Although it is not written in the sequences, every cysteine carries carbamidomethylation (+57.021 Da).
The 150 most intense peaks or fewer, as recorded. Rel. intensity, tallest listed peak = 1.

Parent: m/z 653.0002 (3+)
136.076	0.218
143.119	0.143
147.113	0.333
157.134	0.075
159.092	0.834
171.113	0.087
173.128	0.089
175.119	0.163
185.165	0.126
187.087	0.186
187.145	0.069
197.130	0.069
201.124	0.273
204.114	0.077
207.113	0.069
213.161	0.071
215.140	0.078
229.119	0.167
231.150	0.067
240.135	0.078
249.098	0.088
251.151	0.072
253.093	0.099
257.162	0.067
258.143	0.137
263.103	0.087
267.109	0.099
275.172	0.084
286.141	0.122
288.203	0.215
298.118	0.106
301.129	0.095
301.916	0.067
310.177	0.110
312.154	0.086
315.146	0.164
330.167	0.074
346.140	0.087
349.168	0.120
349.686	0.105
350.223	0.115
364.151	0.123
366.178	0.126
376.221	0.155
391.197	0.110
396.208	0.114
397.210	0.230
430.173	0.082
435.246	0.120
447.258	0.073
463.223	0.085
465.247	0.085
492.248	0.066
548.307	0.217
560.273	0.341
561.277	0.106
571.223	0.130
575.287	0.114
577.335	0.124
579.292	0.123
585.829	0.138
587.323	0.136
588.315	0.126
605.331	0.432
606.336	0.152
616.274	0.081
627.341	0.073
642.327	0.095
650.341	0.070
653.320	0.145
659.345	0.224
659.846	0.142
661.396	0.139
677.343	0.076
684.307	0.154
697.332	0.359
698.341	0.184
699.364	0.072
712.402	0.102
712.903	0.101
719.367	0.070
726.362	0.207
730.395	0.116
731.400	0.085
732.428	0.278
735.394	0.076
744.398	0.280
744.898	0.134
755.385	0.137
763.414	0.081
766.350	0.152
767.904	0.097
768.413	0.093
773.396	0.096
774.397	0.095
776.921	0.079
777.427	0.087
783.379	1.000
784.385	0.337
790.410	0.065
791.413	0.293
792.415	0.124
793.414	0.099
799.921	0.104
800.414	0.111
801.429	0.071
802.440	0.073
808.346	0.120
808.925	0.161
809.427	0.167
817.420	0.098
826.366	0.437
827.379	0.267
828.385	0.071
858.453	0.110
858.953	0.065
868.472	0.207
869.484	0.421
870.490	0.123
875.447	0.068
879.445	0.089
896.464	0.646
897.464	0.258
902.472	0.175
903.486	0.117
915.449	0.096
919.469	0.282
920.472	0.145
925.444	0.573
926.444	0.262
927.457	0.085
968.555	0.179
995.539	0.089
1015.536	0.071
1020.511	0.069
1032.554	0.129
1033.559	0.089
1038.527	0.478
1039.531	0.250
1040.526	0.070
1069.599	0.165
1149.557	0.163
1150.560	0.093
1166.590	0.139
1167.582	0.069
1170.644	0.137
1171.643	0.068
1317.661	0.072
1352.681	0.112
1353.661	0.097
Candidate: KFDTLWQLVEHYSYK
Chance of being right: 99%
Modified residues: none; Monoisotopic mass: 1955.9781 Da; Mass error: +0.3 ppm; Organism: Homo sapiens; Measured neutral mass: 1955.979 Da
Explained peaks: Imm-W = 159.092 | y7+ = 925.444 | y8+ = 1038.527 | b5+ = 605.331 | y5+ = 697.332 | y4+ = 560.273 | y1+ = 147.113 | b6+ = 791.413 | b7+ = 919.469 | y7+ M+1 = 926.444 | y8+ M+1 = 1039.531 | y3+ = 397.210 | Imm-Y = 136.076 | y5+ M+1 = 698.341 | y9-NH3+ = 1149.557 | b5+ M+1 = 606.336 | b7+ M+1 = 920.472 | y9+ = 1166.590 | b5-H2O+ = 587.323 | b8+ = 1032.554 | internal-VEH = 366.178 | b6+ M+1 = 792.415 | a5+ = 577.335 | internal-FDT = 364.151 | y5++ = 349.168 | b6++ = 396.208 | y9-NH3++ = 575.287 | b3+ = 391.197 | y2+ = 310.177 | y13+++ = 561.277 | b6+ M+2 = 793.414 | b6-H2O+ = 773.396 | b6-H2O+ M+1 = 774.397 | y9-NH3+ M+1 = 1150.560 | b8+ M+1 = 1033.559 | internal-FDT-H2O = 346.140 | internal-DTL-H2O = 312.154 | y7++ = 463.223 | internal-EHY = 430.173 | a6+ = 763.414 | internal-DTL = 330.167 | b11++ = 699.364 | b8-NH3+ = 1015.536 | y8+ M+2 = 1040.526 | y8-H2O+ = 1020.511 | b4+ = 492.248
Probably co-isolated: VIHDNFGIVEGLM(+15.99)TTVHAITATQK, 4+, precursor 653.59. Ions: b2+ = 213.161 | y2+ = 275.172 | y3+ = 376.221 | y4+ = 447.258 | b4+ = 465.247 | y5+ = 548.307 | b5+ = 579.292 | b6+ = 726.362 | y7+ = 732.428 | b7+ = 783.379 | y8+ = 869.484 | b8+ = 896.464 | y9+ = 968.555 | b9+ = 995.539 | y10+ = 1069.599 | y11+ = 1170.644

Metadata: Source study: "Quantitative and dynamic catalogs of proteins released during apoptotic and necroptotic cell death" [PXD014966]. Organism of origin: Homo sapiens. Experimental condition: time: 3 h; method: label-free. Cleavage enzyme: trypsin. How were the ions fragmented? By HCD.